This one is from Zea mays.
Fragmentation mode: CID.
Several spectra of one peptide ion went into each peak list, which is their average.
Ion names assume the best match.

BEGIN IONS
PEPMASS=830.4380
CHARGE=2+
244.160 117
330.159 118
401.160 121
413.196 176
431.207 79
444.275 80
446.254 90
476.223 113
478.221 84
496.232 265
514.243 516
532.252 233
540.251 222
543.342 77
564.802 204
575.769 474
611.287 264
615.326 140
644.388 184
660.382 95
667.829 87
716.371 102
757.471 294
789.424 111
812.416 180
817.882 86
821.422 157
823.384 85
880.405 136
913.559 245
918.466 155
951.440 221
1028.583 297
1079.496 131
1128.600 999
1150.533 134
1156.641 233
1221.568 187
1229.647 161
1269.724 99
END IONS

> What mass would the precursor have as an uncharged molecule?
From (m/z − 1.00728) × 2 we get 1658.861 Da.

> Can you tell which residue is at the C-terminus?
Lysine, K.

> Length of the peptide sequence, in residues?
15 residues long.

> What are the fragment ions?
446.254  y4
660.382  y6
789.424  y7
918.466  y8
1128.600  y10
564.802  y10++
1229.647  y11
615.326  y11++
716.371  y13++
330.159  b3
431.207  b4
532.252  b5
413.196  b4-H2O
514.243  b5-H2O
611.287  b6-H2O
821.422  precursor-H2O++

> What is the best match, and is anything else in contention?
IDTTTPIEETIGELK (confidence 0.99)

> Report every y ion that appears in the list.
y4, y6, y7, y8, y10, y11 and y13.

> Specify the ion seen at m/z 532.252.
Ion: b5. m/z: 532.252. Corresponds to the first 5 residues (IDTTT), charge 1+.

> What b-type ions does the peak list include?
b3, b4 and b5.

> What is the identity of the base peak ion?
m/z 1128.600: y10, the last 10 residues (PIEETIGELK), charge 1+.